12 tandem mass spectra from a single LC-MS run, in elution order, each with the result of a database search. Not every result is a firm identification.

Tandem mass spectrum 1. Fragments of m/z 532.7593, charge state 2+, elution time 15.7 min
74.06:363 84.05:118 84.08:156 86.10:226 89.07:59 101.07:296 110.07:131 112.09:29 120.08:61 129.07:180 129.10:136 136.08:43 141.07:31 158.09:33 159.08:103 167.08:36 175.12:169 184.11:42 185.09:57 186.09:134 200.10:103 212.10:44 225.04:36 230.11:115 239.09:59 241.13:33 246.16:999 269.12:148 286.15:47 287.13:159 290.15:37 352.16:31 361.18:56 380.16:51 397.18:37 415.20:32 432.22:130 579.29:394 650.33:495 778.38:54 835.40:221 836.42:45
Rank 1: GATGQAFADAR
Probability correct: 99%
Close rivals: none close
Modified residues: none
Share of listed intensity explained: 79%
Stretches of unproven order: G1-A2
Fragment matches:
74.06 363 Imm-T
84.05 118 Imm-Q-NH3
84.08 156 none
86.10 226 none
89.07 59 none
101.07 296 a2
110.07 131 none
112.09 29 Imm-R-NH3
120.08 61 Imm-F
129.07 180 b2
129.10 136 none
136.08 43 none
141.07 31 internal TG-H2O
158.09 33 y1-NH3
159.08 103 internal TG
167.08 36 none
175.12 169 y1
184.11 42 none
185.09 57 none
186.09 134 internal GQ
200.10 103 internal QA
212.10 44 b3-H2O
225.04 36 none
230.11 115 b3
239.09 59 none
241.13 33 none
246.16 999 y2
269.12 148 b4-H2O
286.15 47 none
287.13 159 b4
290.15 37 y5++
352.16 31 none
361.18 56 y3
380.16 51 none
397.18 37 b5-H2O
415.20 32 b5
432.22 130 y4
579.29 394 y5
650.33 495 y6
778.38 54 y7
835.40 221 y8
836.42 45 none

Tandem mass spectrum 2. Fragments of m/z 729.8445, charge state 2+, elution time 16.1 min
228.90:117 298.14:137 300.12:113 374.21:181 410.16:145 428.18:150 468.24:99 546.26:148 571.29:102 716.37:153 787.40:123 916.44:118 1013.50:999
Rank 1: AGDTTPEAAVGDQAR
Probability correct: 90%
Close rivals: none close
Modified residues: none
Share of listed intensity explained: 82%
Stretches of unproven order: A1-T5, A9-V10, G11-D12, Q13-R15
Fragment matches:
228.90 117 none
298.14 137 internal PEA
300.12 113 none
374.21 181 y3
410.16 145 none
428.18 150 b5-H2O
468.24 99 internal PEAAV
546.26 148 y5
571.29 102 none
716.37 153 y7
787.40 123 y8
916.44 118 y9
1013.50 999 y10

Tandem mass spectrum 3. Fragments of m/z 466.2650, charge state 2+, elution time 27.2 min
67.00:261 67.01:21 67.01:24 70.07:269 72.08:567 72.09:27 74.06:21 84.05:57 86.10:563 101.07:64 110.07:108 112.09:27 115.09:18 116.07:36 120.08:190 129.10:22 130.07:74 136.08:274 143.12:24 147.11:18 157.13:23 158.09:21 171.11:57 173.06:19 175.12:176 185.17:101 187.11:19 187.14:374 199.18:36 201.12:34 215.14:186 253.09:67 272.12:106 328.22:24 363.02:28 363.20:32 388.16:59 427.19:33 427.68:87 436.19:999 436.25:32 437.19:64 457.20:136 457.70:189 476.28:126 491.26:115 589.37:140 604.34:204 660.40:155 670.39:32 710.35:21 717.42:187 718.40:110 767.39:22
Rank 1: GDVALLTSR
Probability correct: 99%
Close rivals: none close
Modified residues: none
Share of listed intensity explained: 30%
Stretches of unproven order: G1-D2, T7-S8
Fragment matches:
67.00 261 none
67.01 21 none
67.01 24 none
70.07 269 none
72.08 567 Imm-V
72.09 27 none
74.06 21 Imm-T
84.05 57 none
86.10 563 Imm-L/I
101.07 64 none
110.07 108 none
112.09 27 Imm-R-NH3
115.09 18 none
116.07 36 none
120.08 190 none
129.10 22 none
130.07 74 none
136.08 274 none
143.12 24 none
147.11 18 none
157.13 23 none
158.09 21 y1-NH3
171.11 57 none
173.06 19 b2
175.12 176 y1
185.17 101 none
187.11 19 none
187.14 374 none
199.18 36 none
201.12 34 none
215.14 186 none
253.09 67 none
272.12 106 b3
328.22 24 internal LLT
363.02 28 none
363.20 32 y3
388.16 59 none
427.19 33 none
427.68 87 none
436.19 999 none
436.25 32 none
437.19 64 none
457.20 136 none
457.70 189 none
476.28 126 y4
491.26 115 none
589.37 140 y5
604.34 204 none
660.40 155 y6
670.39 32 none
710.35 21 none
717.42 187 none
718.40 110 none
767.39 22 none

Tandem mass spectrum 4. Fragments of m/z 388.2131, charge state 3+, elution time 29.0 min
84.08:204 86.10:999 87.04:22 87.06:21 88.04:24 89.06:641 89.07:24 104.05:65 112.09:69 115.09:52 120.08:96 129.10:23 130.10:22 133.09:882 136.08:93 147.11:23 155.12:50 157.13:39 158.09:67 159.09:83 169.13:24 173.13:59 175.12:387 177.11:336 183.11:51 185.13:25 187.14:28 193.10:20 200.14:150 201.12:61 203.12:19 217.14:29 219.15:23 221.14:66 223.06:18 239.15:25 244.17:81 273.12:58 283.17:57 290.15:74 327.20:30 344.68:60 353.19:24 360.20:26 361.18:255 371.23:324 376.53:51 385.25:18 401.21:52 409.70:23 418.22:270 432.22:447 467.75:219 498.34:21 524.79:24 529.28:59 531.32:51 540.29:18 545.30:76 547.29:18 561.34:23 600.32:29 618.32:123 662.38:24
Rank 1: KSLMSALAADR
Probability correct: 99%
Close rivals: none close
Modified residues: none
Share of listed intensity explained: 41%
Stretches of unproven order: K1-S5
Fragment matches:
84.08 204 Imm-K-NH3
86.10 999 Imm-L/I
87.04 22 none
87.06 21 none
88.04 24 Imm-D
89.06 641 none
89.07 24 none
104.05 65 Imm-M
112.09 69 Imm-R-NH3
115.09 52 none
120.08 96 none
129.10 23 none
130.10 22 none
133.09 882 none
136.08 93 none
147.11 23 none
155.12 50 none
157.13 39 none
158.09 67 y1-NH3
159.09 83 none
169.13 24 none
173.13 59 none
175.12 387 y1
177.11 336 none
183.11 51 none
185.13 25 none
187.14 28 none
193.10 20 none
200.14 150 none
201.12 61 none
203.12 19 none
217.14 29 none
219.15 23 none
221.14 66 none
223.06 18 none
239.15 25 none
244.17 81 none
273.12 58 y2-NH3
283.17 57 none
290.15 74 y2
327.20 30 internal ALAA
344.68 60 none
353.19 24 none
360.20 26 none
361.18 255 y3
371.23 324 none
376.53 51 none
385.25 18 none
401.21 52 none
409.70 23 none
418.22 270 none
432.22 447 y4
467.75 219 none
498.34 21 none
524.79 24 none
529.28 59 b5-H2O
531.32 51 none
540.29 18 none
545.30 76 y5
547.29 18 b5
561.34 23 none
600.32 29 b6-H2O
618.32 123 b6
662.38 24 none

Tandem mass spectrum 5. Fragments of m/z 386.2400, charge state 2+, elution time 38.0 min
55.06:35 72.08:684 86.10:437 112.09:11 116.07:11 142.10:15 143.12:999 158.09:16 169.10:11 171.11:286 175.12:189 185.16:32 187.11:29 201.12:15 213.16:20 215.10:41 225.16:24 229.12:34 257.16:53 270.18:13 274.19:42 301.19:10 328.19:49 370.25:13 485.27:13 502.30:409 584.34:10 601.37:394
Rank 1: GLVDLVR
Probability correct: 98%
Close rivals: none close
Modified residues: none
Share of listed intensity explained: 98%
Stretches of unproven order: G1-L2, D4-L5
Fragment matches:
55.06 35 none
72.08 684 Imm-V
86.10 437 Imm-L/I
112.09 11 Imm-R-NH3
116.07 11 none
142.10 15 none
143.12 999 a2
158.09 16 y1-NH3
169.10 11 none
171.11 286 b2
175.12 189 y1
185.16 32 internal LV-CO
187.11 29 internal VD-CO
201.12 15 internal DL-CO
213.16 20 internal LV
215.10 41 internal VD
225.16 24 none
229.12 34 internal DL
257.16 53 y2-NH3
270.18 13 b3
274.19 42 y2
301.19 10 y5++
328.19 49 internal LVD
370.25 13 y3-NH3
485.27 13 y4-NH3
502.30 409 y4
584.34 10 y5-NH3
601.37 394 y5

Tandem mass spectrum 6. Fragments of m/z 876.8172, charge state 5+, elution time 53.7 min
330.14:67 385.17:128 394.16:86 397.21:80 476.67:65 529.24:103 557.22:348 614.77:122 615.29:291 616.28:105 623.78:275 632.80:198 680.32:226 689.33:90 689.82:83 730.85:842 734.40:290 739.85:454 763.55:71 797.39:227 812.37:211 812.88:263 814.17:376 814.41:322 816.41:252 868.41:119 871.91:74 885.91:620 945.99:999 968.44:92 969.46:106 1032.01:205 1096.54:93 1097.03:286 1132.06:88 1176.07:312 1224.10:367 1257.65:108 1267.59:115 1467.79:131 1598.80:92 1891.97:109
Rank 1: HLTGQDHSWTTITYEYPSAEGDPYYPIPRPENQELFK
Probability correct: 90%
Close rivals: none close
Modified residues: none
Share of listed intensity explained: 66%
Stretches of unproven order: H1-T11, Y14-E15, P17-S18, G21-D22, P23-Y25, P26-I27, P28-K37
Fragment matches:
330.14 67 none
385.17 128 internal PSAE
394.16 86 internal TYE
397.21 80 none
476.67 65 none
529.24 103 none
557.22 348 internal PSAEGD
614.77 122 none
615.29 291 none
616.28 105 none
623.78 275 b11-H2O++
632.80 198 b11++
680.32 226 b12-H2O++
689.33 90 b12++
689.82 83 none
730.85 842 b13-H2O++
734.40 290 y12++
739.85 454 b13++
763.55 71 none
797.39 227 none
812.37 211 b14-H2O++
812.88 263 b14-NH3++
814.17 376 none
814.41 322 none
816.41 252 y21+++
868.41 119 none
871.91 74 none
885.91 620 b15++
945.99 999 y15++
968.44 92 none
969.46 106 none
1032.01 205 y17++
1096.54 93 y18++
1097.03 286 none
1132.06 88 y19++
1176.07 312 none
1224.10 367 y21++
1257.65 108 y10
1267.59 115 none
1467.79 131 y12
1598.80 92 none
1891.97 109 none

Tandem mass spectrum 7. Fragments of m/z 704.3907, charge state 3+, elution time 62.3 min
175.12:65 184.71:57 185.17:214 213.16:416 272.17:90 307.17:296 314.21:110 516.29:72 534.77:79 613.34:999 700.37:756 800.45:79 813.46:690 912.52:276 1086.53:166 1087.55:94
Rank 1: VLTPLGMSDTAIVLSPAQAAR
Probability correct: 90%
Close rivals: none close
Modified residues: none
Share of listed intensity explained: 91%
Stretches of unproven order: V1-L2, P4-A11, A17-A20
Fragment matches:
175.12 65 y1
184.71 57 none
185.17 214 a2
213.16 416 b2
272.17 90 none
307.17 296 y6++
314.21 110 b3
516.29 72 y5
534.77 79 none
613.34 999 y6
700.37 756 y7
800.45 79 none
813.46 690 y8
912.52 276 y9
1086.53 166 b11
1087.55 94 none

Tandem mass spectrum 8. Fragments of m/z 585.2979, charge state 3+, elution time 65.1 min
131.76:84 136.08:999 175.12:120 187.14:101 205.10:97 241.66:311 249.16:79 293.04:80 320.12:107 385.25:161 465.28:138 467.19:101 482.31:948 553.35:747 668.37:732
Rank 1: ITEFGFDYLDAPPLR
Probability correct: 90%
Close rivals: none close
Modified residues: none
Share of listed intensity explained: 93%
Stretches of unproven order: I1-L9, P13-L14
Fragment matches:
131.76 84 none
136.08 999 Imm-Y
175.12 120 y1
187.14 101 a2
205.10 97 internal FG
241.66 311 y4++
249.16 79 none
293.04 80 none
320.12 107 internal GFD
385.25 161 y3
465.28 138 y4-NH3
467.19 101 none
482.31 948 y4
553.35 747 y5
668.37 732 y6

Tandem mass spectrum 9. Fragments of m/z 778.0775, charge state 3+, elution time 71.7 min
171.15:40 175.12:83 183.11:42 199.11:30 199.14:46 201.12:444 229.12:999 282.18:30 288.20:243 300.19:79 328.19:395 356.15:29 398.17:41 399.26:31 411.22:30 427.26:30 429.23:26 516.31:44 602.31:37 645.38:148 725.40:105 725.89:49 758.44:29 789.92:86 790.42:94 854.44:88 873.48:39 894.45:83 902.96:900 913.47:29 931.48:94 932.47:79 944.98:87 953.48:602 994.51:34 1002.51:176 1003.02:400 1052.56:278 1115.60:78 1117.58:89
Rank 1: VEVVTPEEYLGSVIGDLNSRR
Probability correct: 90%
Close rivals: none close
Modified residues: none
Share of listed intensity explained: 82%
Stretches of unproven order: V1-E2, Y9-D16, L17-R20
Fragment matches:
171.15 40 internal VV-CO
175.12 83 y1
183.11 42 none
199.11 30 internal TP
199.14 46 internal VV
201.12 444 a2
229.12 999 b2
282.18 30 none
288.20 243 none
300.19 79 a3
328.19 395 b3
356.15 29 internal PEE
398.17 41 none
399.26 31 a4
411.22 30 none
427.26 30 b4
429.23 26 internal EVVT
516.31 44 none
602.31 37 none
645.38 148 y5
725.40 105 y13++
725.89 49 none
758.44 29 none
789.92 86 y14++
790.42 94 y14++ 13C
854.44 88 y15++
873.48 39 none
894.45 83 y16-NH3++
902.96 900 y16++
913.47 29 none
931.48 94 none
932.47 79 none
944.98 87 y17-NH3++
953.48 602 y17++
994.51 34 y18-NH3++
1002.51 176 none
1003.02 400 y18++
1052.56 278 y19++
1115.60 78 none
1117.58 89 none

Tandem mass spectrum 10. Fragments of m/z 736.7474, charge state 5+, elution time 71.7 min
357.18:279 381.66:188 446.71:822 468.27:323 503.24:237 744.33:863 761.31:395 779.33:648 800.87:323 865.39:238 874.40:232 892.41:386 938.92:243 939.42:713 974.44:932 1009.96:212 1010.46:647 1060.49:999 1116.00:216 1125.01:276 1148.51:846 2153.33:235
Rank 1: QYDEATAILAGDALQTAAFEIMAHPDTHDDGHVR
Probability correct: 90%
Close rivals: none close
Modified residues: none
Share of listed intensity explained: 70%
Stretches of unproven order: Q1-A7, L9-Q15, M22-H24, P25-D30, G31-R34
Fragment matches:
357.18 279 internal LAGD
381.66 188 none
446.71 822 none
468.27 323 y4
503.24 237 none
744.33 863 y13++
761.31 395 b7-H2O
779.33 648 b7
800.87 323 y14++
865.39 238 y15++
874.40 232 b8-H2O
892.41 386 b8
938.92 243 y16++
939.42 713 none
974.44 932 y17++
1009.96 212 y18++
1010.46 647 none
1060.49 999 y19++
1116.00 216 y20-NH3++
1125.01 276 none
1148.51 846 y10
2153.33 235 none

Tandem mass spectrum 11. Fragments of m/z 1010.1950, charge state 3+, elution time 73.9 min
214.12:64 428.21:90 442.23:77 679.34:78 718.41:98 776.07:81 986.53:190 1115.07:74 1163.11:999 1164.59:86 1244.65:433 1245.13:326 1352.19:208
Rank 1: GGVIDVYPPAAEEPVRLDLFGDTLESIR
Probability correct: 60%
Close rivals: other, probability 40%
Fragment matches:
214.12 64 b3
428.21 90 none
442.23 77 b5
679.34 78 none
718.41 98 y6
776.07 81 none
986.53 190 none
1115.07 74 none
1163.11 999 y21++
1164.59 86 none
1244.65 433 y22++
1245.13 326 none
1352.19 208 none

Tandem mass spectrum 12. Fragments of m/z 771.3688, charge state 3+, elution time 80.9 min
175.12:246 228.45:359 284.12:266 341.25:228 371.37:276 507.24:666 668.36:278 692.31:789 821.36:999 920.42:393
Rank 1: SPADLLAFAETFEVENANSMR
Probability correct: 90%
Close rivals: none close
Modified residues: none
Share of listed intensity explained: 81%
Stretches of unproven order: S1-A7, F8-E13, N16-A17, N18-M20
Fragment matches:
175.12 246 y1
228.45 359 none
284.12 266 internal PAD
341.25 228 none
371.37 276 none
507.24 666 y4
668.36 278 b7
692.31 789 y6
821.36 999 y7
920.42 393 y8

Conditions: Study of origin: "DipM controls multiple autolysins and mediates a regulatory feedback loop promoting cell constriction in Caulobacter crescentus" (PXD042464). Organism(s): Caulobacter vibrioides. Conditions of this sample: strain: NA1000 derivative; material: cells; extract: anti-FLAG co-immunoprecipitation after formaldehyde crosslinking. The peptides result from digestion with trypsin. Precursors were fragmented using HCD; instrument: Q Exactive Plus.